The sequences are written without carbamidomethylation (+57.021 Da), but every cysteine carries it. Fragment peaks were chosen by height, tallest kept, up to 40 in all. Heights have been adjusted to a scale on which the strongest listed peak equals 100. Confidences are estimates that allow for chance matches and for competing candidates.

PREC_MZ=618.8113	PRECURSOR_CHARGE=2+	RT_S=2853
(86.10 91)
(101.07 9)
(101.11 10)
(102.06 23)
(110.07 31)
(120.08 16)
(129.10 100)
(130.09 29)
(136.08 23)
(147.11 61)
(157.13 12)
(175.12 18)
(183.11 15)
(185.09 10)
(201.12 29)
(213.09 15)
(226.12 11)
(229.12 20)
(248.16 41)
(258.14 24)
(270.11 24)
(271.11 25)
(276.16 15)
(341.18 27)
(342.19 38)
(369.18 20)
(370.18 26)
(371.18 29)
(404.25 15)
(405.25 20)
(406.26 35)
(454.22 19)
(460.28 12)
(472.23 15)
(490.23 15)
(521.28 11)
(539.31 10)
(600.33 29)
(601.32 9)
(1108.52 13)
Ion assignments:
| m/z | ion |
|---|---|
| 147.11 | y1 +K |
| 276.16 | y2 +E |
| 460.28 | y4 +AL |
| 1108.52 | y9 |
| 129.10 | y1-H2O |
| 130.09 | y1-NH3 |
| 258.14 | y2-H2O |
| 226.12 | b2-NH3 |
| 472.23 | b8-H2O^2 |
| 101.11 | a1 |
| 86.10 | L/I immonium |
| 102.06 | E immonium |
| 120.08 | F immonium |
Possible peptides:
  KNEEFEALEK: 0.90
Modified residues: none
Elemental formula: C54H85N13O20
Theoretical neutral mass: 1235.6034 Da
Mass error: +3.8 ppm
Share of listed intensity explained: 42%
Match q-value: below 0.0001
From protein: MYOsin heavy chain structural genes (myo-5, Q21000)
Observed mass: 1235.608 Da

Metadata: The study covers Caenorhabditis elegans and Homo sapiens. Digestion: trypsin. For these measurements the instrument was Q Exactive HF and fragmentation was done by HCD.